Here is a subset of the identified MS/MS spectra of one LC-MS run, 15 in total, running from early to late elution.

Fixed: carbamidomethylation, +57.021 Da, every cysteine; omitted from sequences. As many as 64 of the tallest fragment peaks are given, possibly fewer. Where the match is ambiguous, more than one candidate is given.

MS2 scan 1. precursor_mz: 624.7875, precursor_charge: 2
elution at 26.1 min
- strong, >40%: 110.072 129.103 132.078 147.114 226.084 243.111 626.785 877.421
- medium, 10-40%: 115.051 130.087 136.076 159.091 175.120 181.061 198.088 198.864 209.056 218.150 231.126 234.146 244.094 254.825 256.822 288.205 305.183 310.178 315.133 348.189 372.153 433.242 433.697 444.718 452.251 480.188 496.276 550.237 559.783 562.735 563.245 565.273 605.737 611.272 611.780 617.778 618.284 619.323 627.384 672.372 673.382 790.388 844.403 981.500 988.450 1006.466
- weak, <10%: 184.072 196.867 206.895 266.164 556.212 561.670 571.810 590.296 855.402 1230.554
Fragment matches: y1 = 147.114 | y2 = 218.150 | y3 = 305.183 | y4 = 433.242 | y5 = 619.323 | y7 = 790.388 | y8 = 877.421 | y9 = 1006.466 | b2 = 243.111 | b3 = 372.153 | y1-H2O = 129.103 | y1-NH3 = 130.087 | y9-H2O = 988.450 | b2-NH3 = 226.084 | imm W = 159.091
Proposed peptides: {"NQESGNWQSAK": "high, 99%"}

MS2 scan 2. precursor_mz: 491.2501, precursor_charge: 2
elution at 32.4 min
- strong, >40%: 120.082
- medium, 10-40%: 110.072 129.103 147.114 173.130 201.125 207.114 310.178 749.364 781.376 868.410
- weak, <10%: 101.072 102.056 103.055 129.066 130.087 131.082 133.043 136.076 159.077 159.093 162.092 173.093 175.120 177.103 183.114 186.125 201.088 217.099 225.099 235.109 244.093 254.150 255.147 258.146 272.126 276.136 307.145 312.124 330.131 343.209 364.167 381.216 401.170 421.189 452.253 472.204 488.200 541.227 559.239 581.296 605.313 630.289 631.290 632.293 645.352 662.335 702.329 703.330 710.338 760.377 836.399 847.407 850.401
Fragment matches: y1 = 147.114 | y2 = 310.178 | y3 = 381.216 | y4 = 452.253 | y5 = 581.296 | y6 = 710.338 | y7 = 781.376 | y8 = 868.410 | b2 = 201.125 | y1-H2O = 129.103 | y1-NH3 = 130.087 | y8-H2O = 850.401 | b2-H2O = 183.114 | b3-H2O = 254.150 | a2 = 173.130 | EAA internal = 272.126 | AEE-H2O internal = 312.124 | AEE internal = 330.131 | AEEA internal = 401.170 | imm E = 102.056 | imm Y = 136.076
Proposed peptides: {"ISAEEAAYK": "high, 99%"}

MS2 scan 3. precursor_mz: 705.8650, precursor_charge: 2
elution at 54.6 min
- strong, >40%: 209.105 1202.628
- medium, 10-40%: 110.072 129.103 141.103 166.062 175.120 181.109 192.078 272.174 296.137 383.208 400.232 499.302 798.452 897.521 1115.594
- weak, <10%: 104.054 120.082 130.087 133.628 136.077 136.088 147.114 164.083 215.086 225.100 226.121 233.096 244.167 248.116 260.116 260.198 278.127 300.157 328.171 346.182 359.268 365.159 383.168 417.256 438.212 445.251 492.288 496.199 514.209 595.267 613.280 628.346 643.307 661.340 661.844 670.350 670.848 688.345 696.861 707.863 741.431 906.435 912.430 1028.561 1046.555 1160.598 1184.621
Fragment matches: y1 = 175.120 | y3 = 400.232 | y4 = 499.302 | y5 = 628.346 | y6 = 741.431 | y7 = 798.452 | y8 = 897.521 | y9 = 1028.561 | y10 = 1115.594 | y11 = 1202.628 | y12²⁺ = 670.350 | b2 = 209.105 | b3 = 296.137 | b4 = 383.168 | b5 = 514.209 | b6 = 613.280 | b9 = 912.430 | y3-NH3 = 383.208 | y11-H2O = 1184.621 | y12-H2O²⁺ = 661.340 | b3-H2O = 278.127 | b4-H2O = 365.159 | b5-H2O = 496.199 | b6-H2O = 595.267 | a2 = 181.109 | p-H2O²⁺ = 696.861 | HS internal = 225.100 | PQ internal = 226.121 | GLE internal = 300.157 | imm M = 104.054 | imm H = 110.072 | y12-H2O²⁺ isotope = 661.844 | y12²⁺ isotope = 670.848
Proposed peptides: {"AHSSMVGLEVPQR": "high, 99%"}

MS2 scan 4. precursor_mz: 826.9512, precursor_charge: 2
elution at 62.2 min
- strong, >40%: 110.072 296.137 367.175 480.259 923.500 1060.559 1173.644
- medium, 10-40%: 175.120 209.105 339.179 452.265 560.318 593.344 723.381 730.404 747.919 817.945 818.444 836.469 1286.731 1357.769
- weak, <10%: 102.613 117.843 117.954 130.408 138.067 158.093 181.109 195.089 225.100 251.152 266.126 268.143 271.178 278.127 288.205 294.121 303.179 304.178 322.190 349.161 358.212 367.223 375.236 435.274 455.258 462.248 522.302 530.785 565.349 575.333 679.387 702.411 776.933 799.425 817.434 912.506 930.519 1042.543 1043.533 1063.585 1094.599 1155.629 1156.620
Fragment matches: y1 = 175.120 | y2 = 288.205 | y3 = 375.236 | y5 = 560.318 | y6 = 723.381 | y7 = 836.469 | y8 = 923.500 | y9 = 1060.559 | y9²⁺ = 530.785 | y10 = 1173.644 | y11 = 1286.731 | y12 = 1357.769 | y12²⁺ = 679.387 | y13²⁺ = 747.919 | b3 = 296.137 | b4 = 367.175 | b5 = 480.259 | b6 = 593.344 | b7 = 730.404 | b8 = 817.434 | b9 = 930.519 | y1-NH3 = 158.093 | y2-NH3 = 271.178 | y3-NH3 = 358.212 | y9-H2O = 1042.543 | y9-NH3 = 1043.533 | y10-H2O = 1155.629 | y10-NH3 = 1156.620 | b3-H2O = 278.127 | b4-H2O = 349.161 | b6-H2O = 575.333 | b8-H2O = 799.425 | b9-H2O = 912.506 | a3 = 268.143 | a4 = 339.179 | a5 = 452.265 | a6 = 565.349 | a7 = 702.411 | p-H2O²⁺ = 817.945 | p-NH3²⁺ = 818.444 | HA-CO internal = 181.109 | GH internal = 195.089 | HA internal = 209.105 | HS internal = 225.100 | LH internal = 251.152 | GHA internal = 266.126 | HAL internal = 322.190 | HALL internal = 435.274 | imm H = 110.072
Proposed peptides: {"TGHALLHSLYGQSLR": "high, 99%"}

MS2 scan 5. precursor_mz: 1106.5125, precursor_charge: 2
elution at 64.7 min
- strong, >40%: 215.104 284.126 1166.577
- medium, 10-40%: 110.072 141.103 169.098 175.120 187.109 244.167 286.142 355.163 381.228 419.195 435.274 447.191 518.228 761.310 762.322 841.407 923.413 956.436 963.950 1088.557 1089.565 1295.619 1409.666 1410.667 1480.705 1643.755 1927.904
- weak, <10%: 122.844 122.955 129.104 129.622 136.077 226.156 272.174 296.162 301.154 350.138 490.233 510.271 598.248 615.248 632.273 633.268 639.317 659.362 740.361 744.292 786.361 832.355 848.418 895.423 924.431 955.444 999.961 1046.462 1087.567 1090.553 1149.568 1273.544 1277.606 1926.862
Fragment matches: y2 = 244.167 | y3 = 381.228 | y4 = 510.271 | y5 = 639.317 | y6 = 740.361 | y7 = 841.407 | y8 = 956.436 | y10 = 1166.577 | y11 = 1295.619 | y12 = 1409.666 | y13 = 1480.705 | y14 = 1643.755 | y17 = 1926.862 | y17²⁺ = 963.950 | b2 = 215.104 | b3 = 286.142 | b10 = 1046.462 | y1-H2O = 129.104 | y2-H2O = 226.156 | y11-H2O = 1277.606 | y17-NH3²⁺ = 955.444 | a2 = 187.109 | AP-CO internal = 141.103 | AP internal = 169.098 | PAD internal = 284.126 | ADY internal = 350.138 | APAD internal = 355.163 | PADY internal = 447.191 | PADYA internal = 518.228 | PADYAN internal = 632.273 | imm H = 110.072 | imm Y = 136.077 | y12 isotope = 1410.667
Proposed peptides: {"DVAPADYANEPIDTTEEHPK": "high, 99%"}

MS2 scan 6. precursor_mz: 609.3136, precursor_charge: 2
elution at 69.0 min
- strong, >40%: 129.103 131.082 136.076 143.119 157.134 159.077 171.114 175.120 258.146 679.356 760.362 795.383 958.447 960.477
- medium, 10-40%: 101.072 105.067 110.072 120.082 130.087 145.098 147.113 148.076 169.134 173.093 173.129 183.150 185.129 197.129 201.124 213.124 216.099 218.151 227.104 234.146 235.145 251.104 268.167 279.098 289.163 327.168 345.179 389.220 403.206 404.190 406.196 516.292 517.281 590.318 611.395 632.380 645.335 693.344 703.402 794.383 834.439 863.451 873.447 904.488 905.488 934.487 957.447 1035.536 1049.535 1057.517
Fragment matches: y1 = 175.120 | y3 = 404.190 | y5 = 645.335 | y6 = 760.362 | y7 = 873.447 | y8 = 960.477 | b3 = 258.146 | b4 = 345.179 | b4-H2O = 327.168 | imm Q = 101.072
Proposed peptides: {"SGLSLDQINDR": "high, 99%"}
Likely co-fragmented peptide: SAVYDYLNNR/2 at m/z 607.80, with b2 = 159.077 | y2 = 289.163 | y3 = 403.206 | y4 = 516.292 | y5 = 679.356 | y6 = 794.383 | y7 = 957.447

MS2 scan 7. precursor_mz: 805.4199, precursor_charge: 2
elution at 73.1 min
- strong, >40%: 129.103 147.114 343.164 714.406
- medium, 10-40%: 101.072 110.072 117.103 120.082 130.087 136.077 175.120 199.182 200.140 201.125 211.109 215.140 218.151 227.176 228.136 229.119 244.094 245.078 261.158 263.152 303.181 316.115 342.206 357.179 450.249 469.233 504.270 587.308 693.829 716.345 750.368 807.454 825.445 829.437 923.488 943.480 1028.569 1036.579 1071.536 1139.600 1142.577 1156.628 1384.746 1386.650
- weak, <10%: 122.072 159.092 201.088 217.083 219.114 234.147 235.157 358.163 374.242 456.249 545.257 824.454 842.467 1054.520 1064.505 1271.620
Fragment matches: y1 = 147.114 | y2 = 218.151 | y8 = 923.488 | y9 = 1036.579 | b9 = 1064.505 | y1-H2O = 129.103 | y1-NH3 = 130.087 | y2-H2O = 200.140 | y2-NH3 = 201.125 | imm Q = 101.072 | imm F = 120.082
Proposed peptides: {"KMDQALTFENTIAK": "fairly high, 90%"}

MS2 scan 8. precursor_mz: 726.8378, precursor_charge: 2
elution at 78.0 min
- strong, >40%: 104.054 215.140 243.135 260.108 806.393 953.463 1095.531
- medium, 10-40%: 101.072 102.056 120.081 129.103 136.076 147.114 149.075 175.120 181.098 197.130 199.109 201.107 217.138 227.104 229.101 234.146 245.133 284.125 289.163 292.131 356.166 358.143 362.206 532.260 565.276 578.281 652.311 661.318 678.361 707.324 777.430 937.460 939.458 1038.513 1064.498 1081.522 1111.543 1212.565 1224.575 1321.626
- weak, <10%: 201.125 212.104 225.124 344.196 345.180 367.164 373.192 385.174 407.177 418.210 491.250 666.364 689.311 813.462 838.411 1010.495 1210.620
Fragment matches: y1 = 175.120 | y2 = 289.163 | y3 = 418.210 | y4 = 565.276 | y5 = 678.361 | y6 = 777.430 | y7 = 937.460 | y8 = 1038.513 | y9 = 1095.531 | y10 = 1224.575 | y11 = 1321.626 | y11²⁺ = 661.318 | b2 = 229.101 | b3 = 358.143 | y11-H2O²⁺ = 652.311 | a2 = 201.107 | PEG internal = 284.125 | CVI internal = 373.192 | PEGT internal = 385.174 | imm E = 102.056 | imm M = 104.054 | imm F = 120.081
Proposed peptides: {"MPEGTCVIFENR": "high, 99%"}

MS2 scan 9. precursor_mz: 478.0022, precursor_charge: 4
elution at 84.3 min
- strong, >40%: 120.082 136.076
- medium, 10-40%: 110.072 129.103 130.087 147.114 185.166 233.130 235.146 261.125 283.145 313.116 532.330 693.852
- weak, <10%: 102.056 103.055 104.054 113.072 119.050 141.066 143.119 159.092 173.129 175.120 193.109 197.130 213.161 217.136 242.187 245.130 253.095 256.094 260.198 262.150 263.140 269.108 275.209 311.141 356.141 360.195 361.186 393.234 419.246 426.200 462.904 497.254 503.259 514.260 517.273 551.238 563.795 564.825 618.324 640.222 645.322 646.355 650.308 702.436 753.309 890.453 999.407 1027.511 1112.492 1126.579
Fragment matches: y1 = 147.114 | y2 = 275.209 | y7 = 890.453 | y8 = 1027.511 | y8²⁺ = 514.260 | y9 = 1126.579 | y9²⁺ = 563.795 | y10²⁺ = 645.322 | y11²⁺ = 693.852 | y11³⁺ = 462.904 | b2 = 311.141 | y1-H2O = 129.103 | y1-NH3 = 130.087 | a2 = 283.145 | VI-CO internal = 185.166 | VI internal = 213.161 | PY-CO internal = 233.130 | YV-CO internal = 235.146 | LK internal = 242.187 | HD internal = 253.095 | PY internal = 261.125 | YV internal = 263.140 | PYV internal = 360.195 | PYVH internal = 497.254 | imm E = 102.056 | imm H = 110.072 | imm F = 120.082 | imm Y = 136.076
Proposed peptides: {"FYVIPYVHDEEELKK": "high, 99%"}

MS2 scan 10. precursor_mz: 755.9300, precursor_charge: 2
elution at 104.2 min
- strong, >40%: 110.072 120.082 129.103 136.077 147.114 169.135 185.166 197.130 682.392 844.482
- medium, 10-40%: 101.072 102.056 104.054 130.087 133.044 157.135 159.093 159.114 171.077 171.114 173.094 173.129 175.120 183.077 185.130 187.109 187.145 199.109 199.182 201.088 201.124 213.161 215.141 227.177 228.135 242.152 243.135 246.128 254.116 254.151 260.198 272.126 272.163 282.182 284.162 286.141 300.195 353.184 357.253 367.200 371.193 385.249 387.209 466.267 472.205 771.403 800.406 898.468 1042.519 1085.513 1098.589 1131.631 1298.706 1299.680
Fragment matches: y1 = 175.120 | y6 = 682.392 | y8 = 898.468 | y10 = 1098.589 | y12 = 1298.706 | b2 = 213.161 | b3 = 300.195 | b3-H2O = 282.182 | a2 = 185.166 | imm E = 102.056
Proposed peptides: {"LVSISITDPAPEIR": "fairly high, 90%"}

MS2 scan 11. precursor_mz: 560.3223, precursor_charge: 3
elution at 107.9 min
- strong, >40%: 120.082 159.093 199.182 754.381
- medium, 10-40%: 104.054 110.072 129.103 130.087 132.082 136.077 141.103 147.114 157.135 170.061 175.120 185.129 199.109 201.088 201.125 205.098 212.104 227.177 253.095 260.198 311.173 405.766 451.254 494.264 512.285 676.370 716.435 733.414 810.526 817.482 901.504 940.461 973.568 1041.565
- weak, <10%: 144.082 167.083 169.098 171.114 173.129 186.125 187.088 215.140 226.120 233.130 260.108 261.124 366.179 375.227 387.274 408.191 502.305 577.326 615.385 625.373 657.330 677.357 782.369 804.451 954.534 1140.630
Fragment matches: y1 = 147.114 | y2 = 260.198 | y3 = 375.227 | y4 = 512.285 | y5 = 625.373 | y8 = 954.534 | y9 = 1041.565 | y10 = 1140.630 | y12²⁺ = 676.370 | b2 = 227.177 | y1-H2O = 129.103 | y1-NH3 = 130.087 | a2 = 199.182 | PNV internal = 311.173 | LHD internal = 366.179 | imm H = 110.072
Proposed peptides: {"ILTPNVSTDLLHDIK": "high, 99%"}
Likely co-fragmented peptide: AGMVVTFAPAGVTTEVK/3 at m/z 559.97, with b3 = 260.108 | y5 = 577.326 | y7 = 733.414 | y8 = 804.451 | y9 = 901.504

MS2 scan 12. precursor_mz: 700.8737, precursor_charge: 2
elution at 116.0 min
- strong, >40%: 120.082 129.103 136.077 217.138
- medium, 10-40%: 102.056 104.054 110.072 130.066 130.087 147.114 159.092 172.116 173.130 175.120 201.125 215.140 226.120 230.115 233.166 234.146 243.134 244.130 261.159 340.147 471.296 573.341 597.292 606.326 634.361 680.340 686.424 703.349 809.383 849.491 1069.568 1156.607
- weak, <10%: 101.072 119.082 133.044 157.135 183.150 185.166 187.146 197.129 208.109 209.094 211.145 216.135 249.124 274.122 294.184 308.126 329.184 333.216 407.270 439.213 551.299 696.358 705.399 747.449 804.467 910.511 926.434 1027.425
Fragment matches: y1 = 147.114 | y2 = 234.146 | y3 = 333.216 | y5 = 606.326 | y6 = 705.399 | y7 = 804.467 | b5 = 597.292 | b6 = 696.358 | y1-H2O = 129.103 | y1-NH3 = 130.087 | y2-H2O = 216.135 | a2 = 197.129 | imm Q = 101.072 | imm E = 102.056 | imm W = 159.092
Proposed peptides: {"(pyro)-QLDKEVVSWVSK": "fairly high, 90%"}
Likely co-fragmented peptide: MISGYYLGEVLR/2 at m/z 700.87, with y1 = 175.120 | y5 = 573.341 | y6 = 686.424 | y7 = 849.491 | y9 = 1069.568 | y10 = 1156.607

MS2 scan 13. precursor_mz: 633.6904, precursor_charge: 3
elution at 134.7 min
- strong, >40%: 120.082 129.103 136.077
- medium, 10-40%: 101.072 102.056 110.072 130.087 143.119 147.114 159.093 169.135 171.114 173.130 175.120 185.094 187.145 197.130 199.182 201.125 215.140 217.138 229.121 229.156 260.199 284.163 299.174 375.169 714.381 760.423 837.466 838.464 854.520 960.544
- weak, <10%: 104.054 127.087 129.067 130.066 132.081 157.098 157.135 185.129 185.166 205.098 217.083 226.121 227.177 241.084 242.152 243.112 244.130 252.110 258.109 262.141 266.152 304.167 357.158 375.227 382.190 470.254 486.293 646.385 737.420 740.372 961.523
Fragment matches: y1 = 147.114 | y2 = 260.199 | y6 = 646.385 | y7 = 760.423 | y9 = 960.544 | b2 = 185.094 | b3 = 284.163 | y1-H2O = 129.103 | y1-NH3 = 130.087 | b3-H2O = 266.152 | a2 = 157.098 | imm Q = 101.072 | imm E = 102.056
Proposed peptides: {"SPVLATIQESINGVETIK": "fairly high, 90%"}

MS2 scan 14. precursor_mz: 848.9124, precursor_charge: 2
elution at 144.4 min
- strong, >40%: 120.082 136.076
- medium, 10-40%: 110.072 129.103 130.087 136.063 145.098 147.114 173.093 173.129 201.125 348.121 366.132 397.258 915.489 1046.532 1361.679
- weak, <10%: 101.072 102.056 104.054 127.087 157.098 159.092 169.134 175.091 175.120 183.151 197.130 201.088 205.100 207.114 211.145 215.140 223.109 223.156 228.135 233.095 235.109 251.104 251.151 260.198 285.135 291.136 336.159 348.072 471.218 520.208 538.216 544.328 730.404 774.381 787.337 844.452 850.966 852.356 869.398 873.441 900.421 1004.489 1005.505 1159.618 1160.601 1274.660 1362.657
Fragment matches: y1 = 147.114 | y2 = 260.198 | y3 = 397.258 | y4 = 544.328 | y5 = 730.404 | y6 = 844.452 | y7 = 915.489 | y8 = 1046.532 | y9 = 1159.618 | y11 = 1361.679 | b2 = 173.093 | b3 = 336.159 | b5 = 538.216 | y1-H2O = 129.103 | y1-NH3 = 130.087 | b5-H2O = 520.208 | a2 = 145.098 | AY-CO internal = 207.114 | YS-CO internal = 223.109 | HI-CO internal = 223.156 | YS-H2O internal = 233.095 | AY internal = 235.109 | YS internal = 251.104 | HI internal = 251.151 | FH internal = 285.135 | YSD-H2O internal = 348.121 | YSD internal = 366.132 | WFH internal = 471.218 | imm M = 104.054 | imm H = 110.072 | imm F = 120.082 | imm Y = 136.076 | imm W = 159.092
Proposed peptides: {"TAYSDIMANWFHIK": "high, 99%"}

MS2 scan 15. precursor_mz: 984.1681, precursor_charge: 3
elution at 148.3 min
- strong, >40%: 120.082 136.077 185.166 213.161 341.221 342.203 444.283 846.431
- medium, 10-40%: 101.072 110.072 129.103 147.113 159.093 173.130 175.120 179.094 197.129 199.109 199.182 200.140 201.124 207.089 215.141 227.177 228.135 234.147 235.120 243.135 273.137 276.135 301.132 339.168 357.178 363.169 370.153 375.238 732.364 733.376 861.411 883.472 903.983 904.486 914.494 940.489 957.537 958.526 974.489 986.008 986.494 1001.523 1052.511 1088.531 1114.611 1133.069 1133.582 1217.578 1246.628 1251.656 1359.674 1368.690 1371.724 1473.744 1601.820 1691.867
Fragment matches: y1 = 147.113 | y8 = 914.494 | y9 = 1001.523 | y10 = 1114.611 | y11 = 1251.656 | y13²⁺ = 733.376 | y15 = 1691.867 | y15²⁺ = 846.431 | b2 = 227.177 | b3 = 341.221 | y1-H2O = 129.103 | a2 = 199.182 | DLI internal = 342.203 | SFQ internal = 363.169 | imm Q = 101.072 | imm H = 110.072 | imm F = 120.082 | imm W = 159.093
Proposed peptides: {"ILNWQESFQIPEDVHLSPEAEDLIK": "fairly high, 90%"}

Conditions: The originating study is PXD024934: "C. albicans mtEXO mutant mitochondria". The origin of the sample is Candida albicans. Sample details: material: isolated mitochondria; extract: FASP trypsin digest. Peptides were produced with trypsin as the protease. Recorded with HCD fragmentation (instrument: LTQ Orbitrap Elite).